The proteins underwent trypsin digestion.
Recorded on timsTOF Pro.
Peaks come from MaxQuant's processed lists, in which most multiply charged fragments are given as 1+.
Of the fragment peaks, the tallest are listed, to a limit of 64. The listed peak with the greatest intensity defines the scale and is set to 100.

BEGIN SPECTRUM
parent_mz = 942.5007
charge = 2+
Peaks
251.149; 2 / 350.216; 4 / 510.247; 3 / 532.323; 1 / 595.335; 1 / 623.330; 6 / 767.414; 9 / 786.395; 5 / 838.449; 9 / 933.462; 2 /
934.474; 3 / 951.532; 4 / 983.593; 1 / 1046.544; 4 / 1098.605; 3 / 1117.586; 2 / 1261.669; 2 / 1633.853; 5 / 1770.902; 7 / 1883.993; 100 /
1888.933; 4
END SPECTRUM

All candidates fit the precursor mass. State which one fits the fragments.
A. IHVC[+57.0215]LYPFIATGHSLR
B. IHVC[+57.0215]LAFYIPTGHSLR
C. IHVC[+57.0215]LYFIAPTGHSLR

The answer is C.

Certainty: confident
Assigned peaks: y7 = 767.414; y8 = 838.449; y9 = 951.532; y10 = 1098.605; y11 = 1261.669; y14 = 1633.853; y15 = 1770.902; b2 = 251.149; b3 = 350.216; b4 = 510.247; b5 = 623.330; b6 = 786.395; b7 = 933.462; b8 = 1046.544; b9 = 1117.586; a5 = 595.335; p = 1883.993